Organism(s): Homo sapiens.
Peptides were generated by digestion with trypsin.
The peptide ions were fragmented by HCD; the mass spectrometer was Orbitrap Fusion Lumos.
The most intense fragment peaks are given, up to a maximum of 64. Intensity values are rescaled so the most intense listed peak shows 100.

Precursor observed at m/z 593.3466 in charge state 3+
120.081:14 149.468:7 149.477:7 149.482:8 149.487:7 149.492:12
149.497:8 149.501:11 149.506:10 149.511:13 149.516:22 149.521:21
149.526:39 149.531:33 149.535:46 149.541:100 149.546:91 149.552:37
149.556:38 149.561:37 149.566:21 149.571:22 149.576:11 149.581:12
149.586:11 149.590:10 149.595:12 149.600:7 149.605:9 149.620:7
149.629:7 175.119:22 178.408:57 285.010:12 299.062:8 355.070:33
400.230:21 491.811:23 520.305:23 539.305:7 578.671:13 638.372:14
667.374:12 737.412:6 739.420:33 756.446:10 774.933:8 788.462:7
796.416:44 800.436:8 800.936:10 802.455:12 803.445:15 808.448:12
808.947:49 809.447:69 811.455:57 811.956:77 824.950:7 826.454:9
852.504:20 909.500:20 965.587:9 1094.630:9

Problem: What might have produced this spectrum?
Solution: (tmtpro)-NTFELITVRPQR (confidence 0.99)

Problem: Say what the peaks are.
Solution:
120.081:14 [imm(F)] 149.468:7 [?] 149.477:7 [?] 149.482:8 [?] 149.487:7 [?] 149.492:12 [?]
149.497:8 [?] 149.501:11 [?] 149.506:10 [?] 149.511:13 [?] 149.516:22 [?] 149.521:21 [?]
149.526:39 [?] 149.531:33 [?] 149.535:46 [?] 149.541:100 [?] 149.546:91 [?] 149.552:37 [?]
149.556:38 [?] 149.561:37 [?] 149.566:21 [?] 149.571:22 [?] 149.576:11 [?] 149.581:12 [?]
149.586:11 [?] 149.590:10 [?] 149.595:12 [?] 149.600:7 [?] 149.605:9 [?] 149.620:7 [?]
149.629:7 [?] 175.119:22 [y1] 178.408:57 [?] 285.010:12 [?] 299.062:8 [?] 355.070:33 [?]
400.230:21 [y3] 491.811:23 [y8++] 520.305:23 [b2] 539.305:7 [y4-NH3] 578.671:13 [?] 638.372:14 [y5-NH3]
667.374:12 [b3] 737.412:6 [?] 739.420:33 [y6-NH3] 756.446:10 [y6] 774.933:8 [?] 788.462:7 [?]
796.416:44 [b4] 800.436:8 [?] 800.936:10 [?] 802.455:12 [b11++] 803.445:15 [?] 808.448:12 [?]
808.947:49 [?] 809.447:69 [?] 811.455:57 [?] 811.956:77 [?] 824.950:7 [?] 826.454:9 [?]
852.504:20 [y7-NH3] 909.500:20 [b5] 965.587:9 [y8-NH3] 1094.630:9 [y9-NH3]

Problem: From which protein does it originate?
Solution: Anillin (ANLN, Q9NQW6), residues 1054 to 1065.

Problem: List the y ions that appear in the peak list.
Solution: y1, y3, y6 and y8.